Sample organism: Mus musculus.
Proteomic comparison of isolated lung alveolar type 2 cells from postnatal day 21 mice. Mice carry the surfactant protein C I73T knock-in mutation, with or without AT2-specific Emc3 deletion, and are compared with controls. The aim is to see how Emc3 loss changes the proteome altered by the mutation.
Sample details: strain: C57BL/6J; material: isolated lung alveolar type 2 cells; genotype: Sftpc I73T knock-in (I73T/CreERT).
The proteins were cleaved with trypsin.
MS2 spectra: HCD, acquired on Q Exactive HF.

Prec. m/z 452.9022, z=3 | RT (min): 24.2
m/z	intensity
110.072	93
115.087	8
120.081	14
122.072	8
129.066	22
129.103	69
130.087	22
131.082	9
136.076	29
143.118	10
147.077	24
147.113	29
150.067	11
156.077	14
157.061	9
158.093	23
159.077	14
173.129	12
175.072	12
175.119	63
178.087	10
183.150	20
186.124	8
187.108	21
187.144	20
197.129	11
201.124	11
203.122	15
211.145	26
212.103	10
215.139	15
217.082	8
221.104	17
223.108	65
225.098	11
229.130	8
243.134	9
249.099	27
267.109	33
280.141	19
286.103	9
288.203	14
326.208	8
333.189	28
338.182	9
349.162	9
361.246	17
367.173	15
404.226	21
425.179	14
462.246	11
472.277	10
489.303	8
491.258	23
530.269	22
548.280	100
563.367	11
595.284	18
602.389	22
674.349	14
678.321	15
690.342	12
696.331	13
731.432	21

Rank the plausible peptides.
AAHSIDTLGSASAR, confident, 99%

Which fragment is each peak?
110.072 H immonium
115.087 a2
158.093 y1-17
175.119 y1
229.130 y2-17
280.141 b3
333.189 y3
338.182 int. HSI
349.162 b4-18
367.173 b4
404.226 y4
462.246 b5-18
491.258 y5
530.269 y6-18
548.280 y6
595.284 b6
678.321 b7-18
696.331 b7

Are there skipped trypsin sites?
The peptide contains none.

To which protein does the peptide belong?
Acyl-CoA dehydrogenase family member 11 (Acad11, Q80XL6), residues 690 to 703.

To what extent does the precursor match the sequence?
The error is +4.0 ppm relative to the theoretical m/z of 452.9004.